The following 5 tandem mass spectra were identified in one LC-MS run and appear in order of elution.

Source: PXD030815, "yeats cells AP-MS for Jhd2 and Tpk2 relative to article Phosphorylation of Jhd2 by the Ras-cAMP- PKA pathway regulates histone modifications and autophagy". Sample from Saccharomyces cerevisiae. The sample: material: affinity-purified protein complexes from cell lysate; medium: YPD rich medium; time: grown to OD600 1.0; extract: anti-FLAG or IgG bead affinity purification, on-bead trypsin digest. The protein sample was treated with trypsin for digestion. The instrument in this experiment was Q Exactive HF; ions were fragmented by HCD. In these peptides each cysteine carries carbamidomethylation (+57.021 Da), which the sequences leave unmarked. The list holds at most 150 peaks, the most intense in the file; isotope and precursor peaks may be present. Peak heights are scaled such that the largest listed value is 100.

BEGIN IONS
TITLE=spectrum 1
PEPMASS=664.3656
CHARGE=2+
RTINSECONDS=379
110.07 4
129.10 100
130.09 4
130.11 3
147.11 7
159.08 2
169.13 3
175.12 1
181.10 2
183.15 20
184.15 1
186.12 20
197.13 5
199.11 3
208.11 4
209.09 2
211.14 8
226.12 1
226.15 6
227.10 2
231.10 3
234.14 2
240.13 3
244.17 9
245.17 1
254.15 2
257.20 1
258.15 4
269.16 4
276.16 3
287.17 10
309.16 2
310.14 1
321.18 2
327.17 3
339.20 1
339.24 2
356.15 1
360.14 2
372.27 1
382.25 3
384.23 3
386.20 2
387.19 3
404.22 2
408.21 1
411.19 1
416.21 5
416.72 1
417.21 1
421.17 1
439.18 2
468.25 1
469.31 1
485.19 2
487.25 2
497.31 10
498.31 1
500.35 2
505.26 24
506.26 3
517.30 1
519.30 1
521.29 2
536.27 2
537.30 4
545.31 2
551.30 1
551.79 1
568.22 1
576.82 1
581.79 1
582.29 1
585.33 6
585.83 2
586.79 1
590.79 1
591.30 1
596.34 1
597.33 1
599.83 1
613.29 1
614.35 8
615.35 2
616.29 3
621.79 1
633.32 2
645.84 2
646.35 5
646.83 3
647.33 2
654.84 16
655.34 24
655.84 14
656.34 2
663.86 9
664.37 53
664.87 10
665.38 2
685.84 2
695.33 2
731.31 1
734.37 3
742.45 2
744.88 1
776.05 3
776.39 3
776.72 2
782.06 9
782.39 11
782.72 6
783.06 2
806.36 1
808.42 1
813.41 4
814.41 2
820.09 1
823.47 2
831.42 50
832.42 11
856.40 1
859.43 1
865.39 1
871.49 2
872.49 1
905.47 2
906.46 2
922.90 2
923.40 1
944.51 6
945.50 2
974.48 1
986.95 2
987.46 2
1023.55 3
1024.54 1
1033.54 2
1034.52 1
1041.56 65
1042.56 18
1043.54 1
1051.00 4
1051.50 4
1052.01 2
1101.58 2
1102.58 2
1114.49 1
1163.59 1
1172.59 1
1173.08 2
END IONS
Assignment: TGKPLPTQPSSSK
Posterior probability: 0.99
Other possibilities: none close
Modifications: none
Formula: C57H98N16O20
Organism: Saccharomyces cerevisiae
Fragment annotation: 147.11 [y1] | 234.14 [y2] | 321.18 [y3] | 408.21 [y4] | 505.26 [y5] | 633.32 [y6] | 734.37 [y7] | 831.42 [y8] | 416.21 [y8^2] | 944.51 [y9] | 1041.56 [y10] | 521.29 [y10^2] | 585.33 [y11^2] | 159.08 [b2] | 287.17 [b3] | 384.23 [b4] | 497.31 [b5] | 823.47 [b8] | 129.10 [y1-H2O] | 130.09 [y1-NH3] | 487.25 [y5-H2O] | 616.29 [y6-NH3] | 813.41 [y8-H2O] | 1023.55 [y10-H2O] | 576.82 [y11-NH3^2] | 269.16 [b3-H2O] | 339.20 [b7-H2O^2] | 469.31 [a5] | 664.37 [p^2] | 309.16 [int(PTQ-H2O)] | 327.17 [int(PTQ)] | 339.24 [int(KPL)] | 537.30 [int(PLPTQ)] | 130.11 [y1-H2O 13C] | 416.72 [y8^2 13C] | 506.26 [y5 13C] | 585.83 [y11^2 13C] | 664.87 [p^2 13C] | 814.41 [y8-H2O 13C] | 832.42 [y8 13C] | 945.50 [y9 13C] | 1042.56 [y10 13C]

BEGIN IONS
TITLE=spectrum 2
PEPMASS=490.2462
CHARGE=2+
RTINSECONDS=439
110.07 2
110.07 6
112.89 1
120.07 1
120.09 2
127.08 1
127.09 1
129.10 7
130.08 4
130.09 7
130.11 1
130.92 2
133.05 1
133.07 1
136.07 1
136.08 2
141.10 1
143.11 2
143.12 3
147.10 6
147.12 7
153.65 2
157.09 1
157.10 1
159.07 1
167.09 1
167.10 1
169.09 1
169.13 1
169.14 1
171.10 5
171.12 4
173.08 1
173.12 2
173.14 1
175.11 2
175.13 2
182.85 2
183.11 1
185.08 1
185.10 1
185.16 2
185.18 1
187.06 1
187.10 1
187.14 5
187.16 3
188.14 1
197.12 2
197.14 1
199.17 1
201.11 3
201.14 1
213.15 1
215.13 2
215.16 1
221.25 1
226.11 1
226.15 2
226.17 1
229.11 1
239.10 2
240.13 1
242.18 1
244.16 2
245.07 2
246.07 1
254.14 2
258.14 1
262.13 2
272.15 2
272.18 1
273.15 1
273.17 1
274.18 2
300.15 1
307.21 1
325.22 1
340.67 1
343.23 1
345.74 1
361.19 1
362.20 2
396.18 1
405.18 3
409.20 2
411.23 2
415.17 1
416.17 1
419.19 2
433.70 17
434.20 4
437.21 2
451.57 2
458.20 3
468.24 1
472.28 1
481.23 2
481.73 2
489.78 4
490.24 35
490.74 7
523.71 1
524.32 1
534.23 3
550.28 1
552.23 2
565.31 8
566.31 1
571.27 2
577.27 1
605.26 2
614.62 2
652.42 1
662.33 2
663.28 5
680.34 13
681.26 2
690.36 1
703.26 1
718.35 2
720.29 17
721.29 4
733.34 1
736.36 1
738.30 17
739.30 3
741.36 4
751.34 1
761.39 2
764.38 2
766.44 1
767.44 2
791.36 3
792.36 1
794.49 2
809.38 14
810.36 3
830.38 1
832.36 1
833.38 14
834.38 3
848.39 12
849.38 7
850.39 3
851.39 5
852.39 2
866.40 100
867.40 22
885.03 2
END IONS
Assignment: IGEDRFDK
Posterior probability: 0.95
Other possibilities: none close
Modifications: none
Formula: C42H66N12O15
Organism: Saccharomyces cerevisiae
Fragment annotation: 409.20 [y3] | 565.31 [y4] | 680.34 [y5] | 340.67 [y5^2] | 809.38 [y6] | 866.40 [y7] | 433.70 [y7^2] | 571.27 [b5] | 718.35 [b6] | 833.38 [b7] | 662.33 [y5-H2O] | 791.36 [y6-H2O] | 396.18 [y6-H2O^2] | 848.39 [y7-H2O] | 849.38 [y7-NH3] | 690.36 [a6] | 481.23 [p-H2O^2] | 481.73 [p-NH3^2] | 458.20 [int(GEDR)] | 534.23 [int(DRFD)] | 434.20 [y7^2 13C] | 566.31 [y4 13C] | 792.36 [y6-H2O 13C] | 834.38 [b7 13C] | 867.40 [y7 13C]

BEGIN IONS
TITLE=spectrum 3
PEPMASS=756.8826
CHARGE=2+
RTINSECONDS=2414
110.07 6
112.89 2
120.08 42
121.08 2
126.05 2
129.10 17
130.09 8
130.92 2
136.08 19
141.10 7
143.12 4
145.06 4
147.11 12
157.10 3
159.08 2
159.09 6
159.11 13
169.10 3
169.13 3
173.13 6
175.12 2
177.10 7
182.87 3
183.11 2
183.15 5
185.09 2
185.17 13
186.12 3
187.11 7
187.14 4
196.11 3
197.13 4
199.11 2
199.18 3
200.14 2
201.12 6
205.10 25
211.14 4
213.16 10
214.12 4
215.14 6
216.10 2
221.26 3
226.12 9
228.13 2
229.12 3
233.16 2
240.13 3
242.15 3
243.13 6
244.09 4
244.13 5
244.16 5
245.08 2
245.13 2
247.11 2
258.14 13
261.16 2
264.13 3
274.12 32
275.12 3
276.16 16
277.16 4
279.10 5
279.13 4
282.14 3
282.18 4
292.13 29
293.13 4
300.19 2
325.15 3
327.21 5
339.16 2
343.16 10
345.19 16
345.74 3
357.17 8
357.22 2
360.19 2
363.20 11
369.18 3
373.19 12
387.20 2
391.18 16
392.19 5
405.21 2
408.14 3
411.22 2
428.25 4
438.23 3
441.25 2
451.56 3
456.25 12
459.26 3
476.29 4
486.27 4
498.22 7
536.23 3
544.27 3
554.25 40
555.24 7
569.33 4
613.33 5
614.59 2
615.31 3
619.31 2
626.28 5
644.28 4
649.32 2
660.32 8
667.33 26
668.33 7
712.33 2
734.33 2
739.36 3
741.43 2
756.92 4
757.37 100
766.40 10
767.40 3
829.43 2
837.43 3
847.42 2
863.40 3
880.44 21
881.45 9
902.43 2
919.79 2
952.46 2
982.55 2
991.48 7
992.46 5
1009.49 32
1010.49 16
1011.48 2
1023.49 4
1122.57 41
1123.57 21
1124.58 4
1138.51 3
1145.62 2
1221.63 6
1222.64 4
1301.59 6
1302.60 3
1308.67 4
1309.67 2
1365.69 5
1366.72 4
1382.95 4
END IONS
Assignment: FGSVLENVIYDEK
Posterior probability: 0.99
Other possibilities: none close
Modifications: none
Formula: C69H105N15O23
Organism: Saccharomyces cerevisiae
Fragment annotation: 147.11 [y1] | 276.16 [y2] | 391.18 [y3] | 554.25 [y4] | 667.33 [y5] | 766.40 [y6] | 880.44 [y7] | 1009.49 [y8] | 1221.63 [y10] | 1308.67 [y11] | 1365.69 [y12] | 205.10 [b2] | 292.13 [b3] | 129.10 [y1-H2O] | 130.09 [y1-NH3] | 258.14 [y2-H2O] | 536.23 [y4-H2O] | 649.32 [y5-H2O] | 991.48 [y8-H2O] | 992.46 [y8-NH3] | 274.12 [b3-H2O] | 373.19 [b4-H2O] | 486.27 [b5-H2O] | 615.31 [b6-H2O] | 177.10 [a2] | 264.13 [a3] | 145.06 [int(GS)] | 159.11 [int(SV-CO)] | 169.10 [int(SV-H2O)] | 185.17 [int(VL-CO)] | 186.12 [int(NV-CO)] | 187.11 [int(SV)] | 213.16 [int(VL)] | 214.12 [int(NV)] | 215.14 [int(LE-CO)] | 216.10 [int(EN-CO)] | 226.12 [int(GSV-H2O)] | 243.13 [int(LE)] | 244.09 [int(EN)] | 244.13 [int(GSV)] | 245.08 [int(DE)] | 277.16 [int(IY)] | 279.10 [int(YD)] | 282.18 [int(SVL-H2O)] | 300.19 [int(SVL)] | 325.15 [int(ENV-H2O)] | 327.21 [int(NVI)] | 343.16 [int(ENV)] | 357.22 [int(GSVL)] | 408.14 [int(YDE)] | 456.25 [int(VLEN)] | 120.08 [Imm-F] | 136.08 [Imm-Y] | 121.08 [Imm-F 13C] | 275.12 [b3-H2O 13C] | 293.13 [b3 13C] | 392.19 [y3 13C] | 668.33 [y5 13C] | 881.45 [y7 13C] | 1010.49 [y8 13C] | 1011.48 [y8 13C2] | 1222.64 [y10 13C] | 1309.67 [y11 13C]

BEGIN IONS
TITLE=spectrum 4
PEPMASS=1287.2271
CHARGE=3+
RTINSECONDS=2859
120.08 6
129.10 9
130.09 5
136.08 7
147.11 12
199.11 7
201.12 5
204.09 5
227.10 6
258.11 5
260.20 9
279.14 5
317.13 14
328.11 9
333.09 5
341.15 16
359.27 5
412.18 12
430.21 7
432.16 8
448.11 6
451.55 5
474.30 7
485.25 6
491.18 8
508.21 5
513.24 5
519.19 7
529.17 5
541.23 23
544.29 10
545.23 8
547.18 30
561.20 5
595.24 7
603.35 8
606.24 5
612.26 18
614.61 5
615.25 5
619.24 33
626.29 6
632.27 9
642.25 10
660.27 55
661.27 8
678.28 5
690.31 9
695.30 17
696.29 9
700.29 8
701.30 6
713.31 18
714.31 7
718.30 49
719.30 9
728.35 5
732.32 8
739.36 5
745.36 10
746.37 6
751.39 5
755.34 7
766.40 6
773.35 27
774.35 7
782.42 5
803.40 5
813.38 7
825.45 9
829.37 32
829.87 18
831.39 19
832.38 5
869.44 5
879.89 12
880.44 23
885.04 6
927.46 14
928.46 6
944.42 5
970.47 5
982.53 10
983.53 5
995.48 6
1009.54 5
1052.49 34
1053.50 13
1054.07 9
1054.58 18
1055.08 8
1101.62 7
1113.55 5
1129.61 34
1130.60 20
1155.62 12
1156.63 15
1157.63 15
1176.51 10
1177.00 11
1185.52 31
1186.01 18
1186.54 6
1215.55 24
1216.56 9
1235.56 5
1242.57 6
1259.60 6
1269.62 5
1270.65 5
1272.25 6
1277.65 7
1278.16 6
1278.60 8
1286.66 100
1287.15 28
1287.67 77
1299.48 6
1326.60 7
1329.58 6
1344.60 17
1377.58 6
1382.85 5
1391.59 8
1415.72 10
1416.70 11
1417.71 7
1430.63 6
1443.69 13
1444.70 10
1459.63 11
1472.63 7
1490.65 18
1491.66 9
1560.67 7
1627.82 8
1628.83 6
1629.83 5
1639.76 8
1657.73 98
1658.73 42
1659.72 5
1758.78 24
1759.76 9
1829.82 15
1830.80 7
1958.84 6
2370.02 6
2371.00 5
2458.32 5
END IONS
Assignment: IDDCGVLPDDYQVPENAEATPTDEYGDNYEDVLK
Posterior probability: 0.99
Other possibilities: none close
Modifications: only the fixed ones
Formula: C165H243N39O66S
Organism: Saccharomyces cerevisiae
Fragment annotation: 147.11 [y1] | 260.20 [y2] | 359.27 [y3] | 474.30 [y4] | 603.35 [y5] | 766.40 [y6] | 880.44 [y7] | 995.48 [y8] | 1052.49 [y9] | 1215.55 [y10] | 1344.60 [y11] | 1459.63 [y12] | 1560.67 [y13] | 1657.73 [y14] | 829.37 [y14^2] | 1758.78 [y15] | 879.89 [y15^2] | 1829.82 [y16] | 1958.84 [y17] | 2370.02 [y21] | 1185.52 [y21^2] | 561.20 [b5] | 660.27 [b6] | 773.35 [b7] | 1391.59 [b12] | 1490.65 [b13] | 129.10 [y1-H2O] | 130.09 [y1-NH3] | 1326.60 [y11-H2O] | 1176.51 [y21-H2O^2] | 642.25 [b6-H2O] | 755.34 [b7-H2O] | 1472.63 [b13-H2O] | 201.12 [a2] | 745.36 [a7] | 199.11 [int(TP)] | 227.10 [int(PE)] | 317.13 [int(CGV)] | 328.11 [int(PDD)] | 333.09 [int(DCG)] | 341.15 [int(PEN)] | 412.18 [int(PENA)] | 430.21 [int(CGVL)] | 432.16 [int(DCGV)] | 448.11 [int(DDCG)] | 491.18 [int(PDDY)] | 541.23 [int(PENAE)] | 606.24 [int(PTDEY)] | 612.26 [int(PENAEA)] | 619.24 [int(PDDYQ)] | 718.30 [int(PDDYQV)] | 136.08 [Imm-Y] | 661.27 [b6 13C] | 719.30 [int(PDDYQV) 13C] | 746.37 [a7 13C] | 774.35 [b7 13C] | 829.87 [y14^2 13C] | 1053.50 [y9 13C] | 1216.56 [y10 13C] | 1491.66 [b13 13C] | 1658.73 [y14 13C] | 1659.72 [y14 13C2] | 2371.00 [y21 13C]

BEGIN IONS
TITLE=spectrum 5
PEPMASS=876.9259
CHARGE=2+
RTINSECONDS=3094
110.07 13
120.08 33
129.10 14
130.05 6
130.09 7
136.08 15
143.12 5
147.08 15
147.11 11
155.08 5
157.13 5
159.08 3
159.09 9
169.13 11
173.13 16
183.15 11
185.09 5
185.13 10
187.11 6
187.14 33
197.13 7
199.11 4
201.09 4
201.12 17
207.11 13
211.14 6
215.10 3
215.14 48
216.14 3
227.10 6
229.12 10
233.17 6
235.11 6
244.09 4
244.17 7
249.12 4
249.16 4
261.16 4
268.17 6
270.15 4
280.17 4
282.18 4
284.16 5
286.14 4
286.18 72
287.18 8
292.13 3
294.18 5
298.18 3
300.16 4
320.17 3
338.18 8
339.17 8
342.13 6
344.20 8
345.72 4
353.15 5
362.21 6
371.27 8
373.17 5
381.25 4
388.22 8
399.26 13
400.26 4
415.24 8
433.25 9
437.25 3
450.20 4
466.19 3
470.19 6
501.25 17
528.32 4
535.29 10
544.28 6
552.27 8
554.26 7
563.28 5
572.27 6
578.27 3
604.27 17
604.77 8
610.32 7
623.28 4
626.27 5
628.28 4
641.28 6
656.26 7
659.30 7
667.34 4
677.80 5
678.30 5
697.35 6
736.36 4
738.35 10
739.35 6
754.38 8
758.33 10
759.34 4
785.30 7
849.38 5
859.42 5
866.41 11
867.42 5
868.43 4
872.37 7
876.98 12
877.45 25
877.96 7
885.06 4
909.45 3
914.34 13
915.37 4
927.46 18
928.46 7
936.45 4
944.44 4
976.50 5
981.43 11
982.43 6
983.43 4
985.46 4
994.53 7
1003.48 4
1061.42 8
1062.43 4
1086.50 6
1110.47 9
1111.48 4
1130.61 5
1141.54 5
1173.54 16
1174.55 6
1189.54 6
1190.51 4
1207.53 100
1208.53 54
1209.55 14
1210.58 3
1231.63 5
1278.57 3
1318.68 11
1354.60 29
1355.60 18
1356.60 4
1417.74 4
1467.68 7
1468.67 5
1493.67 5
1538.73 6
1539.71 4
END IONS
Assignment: TLALFPEDQWEEFK
Posterior probability: 0.99
Other possibilities: none close
Modifications: none
Formula: C83H117N17O25
Organism: Saccharomyces cerevisiae
Fragment annotation: 147.11 [y1] | 294.18 [y2] | 552.27 [y4] | 738.35 [y5] | 866.41 [y6] | 981.43 [y7] | 1110.47 [y8] | 1207.53 [y9] | 604.27 [y9^2] | 1354.60 [y10] | 677.80 [y10^2] | 1467.68 [y11] | 1538.73 [y12] | 215.14 [b2] | 286.18 [b3] | 399.26 [b4] | 129.10 [y1-H2O] | 130.09 [y1-NH3] | 849.38 [y6-NH3] | 197.13 [b2-H2O] | 268.17 [b3-H2O] | 381.25 [b4-H2O] | 528.32 [b5-H2O] | 187.14 [a2] | 371.27 [a4] | 157.13 [int(LA-CO)] | 185.13 [int(LA)] | 199.11 [int(PE-CO)] | 227.10 [int(PE)] | 233.17 [int(LF-CO)] | 244.09 [int(DQ)] | 261.16 [int(LF)] | 342.13 [int(PED)] | 470.19 [int(PEDQ)] | 656.26 [int(PEDQW)] | 120.08 [Imm-F] | 159.09 [Imm-W] | 216.14 [b2 13C] | 287.18 [b3 13C] | 400.26 [b4 13C] | 604.77 [y9^2 13C] | 678.30 [y10^2 13C] | 739.35 [y5 13C] | 982.43 [y7 13C] | 983.43 [y7 13C2] | 1111.48 [y8 13C] | 1208.53 [y9 13C] | 1355.60 [y10 13C] | 1356.60 [y10 13C2] | 1468.67 [y11 13C]